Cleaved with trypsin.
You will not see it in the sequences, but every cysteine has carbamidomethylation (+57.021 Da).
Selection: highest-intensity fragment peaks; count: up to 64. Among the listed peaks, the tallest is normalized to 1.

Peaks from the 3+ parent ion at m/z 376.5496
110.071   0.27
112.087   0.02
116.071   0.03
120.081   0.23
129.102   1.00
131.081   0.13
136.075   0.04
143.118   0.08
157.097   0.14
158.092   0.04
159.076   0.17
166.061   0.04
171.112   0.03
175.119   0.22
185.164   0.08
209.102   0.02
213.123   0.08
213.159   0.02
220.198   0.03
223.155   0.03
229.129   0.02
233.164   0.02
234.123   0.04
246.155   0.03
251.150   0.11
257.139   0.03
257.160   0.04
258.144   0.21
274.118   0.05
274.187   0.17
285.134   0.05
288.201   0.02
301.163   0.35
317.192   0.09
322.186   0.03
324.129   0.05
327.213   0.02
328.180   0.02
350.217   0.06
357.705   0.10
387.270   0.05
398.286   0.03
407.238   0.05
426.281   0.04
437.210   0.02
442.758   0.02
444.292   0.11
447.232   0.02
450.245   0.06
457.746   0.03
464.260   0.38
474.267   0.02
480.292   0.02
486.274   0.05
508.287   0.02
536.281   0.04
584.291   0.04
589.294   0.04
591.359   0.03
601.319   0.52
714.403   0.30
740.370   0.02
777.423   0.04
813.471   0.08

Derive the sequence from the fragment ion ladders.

The precursor at m/z 376.5496, charge 3+, has a neutral mass of 1126.627 Da.

y ions in order from the C-terminus, measured from water plus a proton (19.018):
y1 175.119: +156.101 = R
y2 246.155: +71.036 = A
y3 317.192: +71.037 = A
y4 464.260: +147.068 = F
y5 601.319: +137.059 = H
y6 714.403: +113.084 = L/I
y7 813.471: +99.068 = V
Last y ion to MH+: 314.16 = maybe K + W; order not shown

That gives <gap 314.16>VLHFAAR; these steps do not settle the rest. Read L as L or I.

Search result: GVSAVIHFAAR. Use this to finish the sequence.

- GVSA: calculated 314.159, observed 314.16
Calculated mass 1126.625 Da; observed 1126.627 Da.

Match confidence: near certain
Peak assignments: 129.102 -> a2, 601.319 -> y5, 464.260 -> y4, 301.163 -> y5++, 714.403 -> y6, 110.071 -> immonium H, 120.081 -> immonium F, 175.119 -> y1, 258.144 -> internal VSA, 159.076 -> internal SA, 157.097 -> b2, 131.081 -> internal SA-CO, 251.150 -> internal IH, 357.705 -> y6++, 317.192 -> y3, 143.118 -> internal AV-CO, 185.164 -> internal VI-CO, 813.471 -> y7, 350.217 -> internal VIH, 486.274 -> y9++, 407.238 -> y7++, 285.134 -> internal HF, 158.092 -> y1-NH3, 584.291 -> y5-NH3, 171.112 -> internal AV, 223.155 -> internal IH-CO, 257.139 -> internal HF-CO, 246.155 -> y2, 442.758 -> y8++, 112.087 -> immonium R-NH3, 229.129 -> y2-NH3, 447.232 -> y4-NH3, 213.159 -> internal VI